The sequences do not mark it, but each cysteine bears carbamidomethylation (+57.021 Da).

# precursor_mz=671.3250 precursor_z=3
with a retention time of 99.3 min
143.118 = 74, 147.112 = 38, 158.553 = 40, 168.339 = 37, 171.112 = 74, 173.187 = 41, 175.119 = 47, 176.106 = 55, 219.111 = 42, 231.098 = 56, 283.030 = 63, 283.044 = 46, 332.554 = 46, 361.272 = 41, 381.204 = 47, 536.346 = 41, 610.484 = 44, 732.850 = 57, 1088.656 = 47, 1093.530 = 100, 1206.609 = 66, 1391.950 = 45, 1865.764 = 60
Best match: VAFTEEEISNMRSELEK [probable]
Mods: none | Formula: C85H138N22O32S | Calculated mass: 2010.9568 Da | Error: -1.8 ppm | Bond coverage: 5 of 16 | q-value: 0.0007 | Organism: Sparus aurata | Order not fixed by the main ion series: V1-A2, F3-E5, S9-E16
Fragment assignments: y9+ = 1093.53, b2+ = 171.11, a2+ = 143.12, y10+ = 1206.61, y12++ = 732.85, y1+ = 147.11

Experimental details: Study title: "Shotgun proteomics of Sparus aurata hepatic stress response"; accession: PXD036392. Sample species: Sparus aurata. Experimental condition: material: liver; trial: overcrowding; time: 54 days. For digestion, trypsin was used. Analysis was carried out on Q Exactive.